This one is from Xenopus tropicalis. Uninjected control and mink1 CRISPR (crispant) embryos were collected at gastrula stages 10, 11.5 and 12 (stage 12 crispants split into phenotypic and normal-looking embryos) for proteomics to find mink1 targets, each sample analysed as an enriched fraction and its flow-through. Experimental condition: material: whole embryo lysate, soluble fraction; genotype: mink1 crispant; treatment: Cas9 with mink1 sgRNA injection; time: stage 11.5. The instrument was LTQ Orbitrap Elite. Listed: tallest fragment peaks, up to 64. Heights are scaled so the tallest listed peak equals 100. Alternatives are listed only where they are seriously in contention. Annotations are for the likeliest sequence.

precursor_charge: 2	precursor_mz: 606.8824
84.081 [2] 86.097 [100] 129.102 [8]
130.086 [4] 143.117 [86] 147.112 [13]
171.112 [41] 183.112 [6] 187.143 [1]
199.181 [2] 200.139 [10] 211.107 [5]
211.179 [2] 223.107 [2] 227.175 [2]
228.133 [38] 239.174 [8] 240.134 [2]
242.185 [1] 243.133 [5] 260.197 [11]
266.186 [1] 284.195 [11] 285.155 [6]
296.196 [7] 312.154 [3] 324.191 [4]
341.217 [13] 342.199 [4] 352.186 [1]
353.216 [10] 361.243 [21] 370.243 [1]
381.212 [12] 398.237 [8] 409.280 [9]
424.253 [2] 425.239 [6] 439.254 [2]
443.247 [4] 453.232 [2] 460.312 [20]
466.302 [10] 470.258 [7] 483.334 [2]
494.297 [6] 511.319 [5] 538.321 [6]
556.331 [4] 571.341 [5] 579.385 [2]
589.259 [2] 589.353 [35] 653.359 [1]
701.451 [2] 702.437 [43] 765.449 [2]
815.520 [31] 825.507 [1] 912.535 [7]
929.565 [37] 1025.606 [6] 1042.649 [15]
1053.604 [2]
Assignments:
ion	m/z
y1	147.112
y2	260.197
y3	361.243
y4	460.312
y5	589.353
y6	702.437
y7	815.520
y8	929.565
y9	1042.649
b2	171.112
b3	284.195
b4	398.237
b5	511.319
y1-H2O	129.102
y1-NH3	130.086
y2-H2O	242.185
y5-H2O	571.341
y8-NH3	912.535
b3-H2O	266.186
b4-NH3	381.212
b5-NH3	494.297
a2	143.117
a4	370.243
a5	483.334
internal IL-CO	199.181
internal LN-CO	200.139
internal IL	227.175
internal LN	228.133
internal LQ[+0.9840]	243.133
internal ILN	341.217
internal LQ[+0.9840]V	342.199
internal LQ[+0.9840]VT	443.247
internal NLLQ[+0.9840]	470.258
immonium K-NH3	84.081
immonium L/I	86.097
Potential peptides: {"GILNLLQ[+0.9840]VTLK": 0.99}
Formula: C56H101N13O16; Monoisotopic mass: 1211.7489 Da; Observed mass: 1211.750 Da; Residues the ladder does not order: G1-I2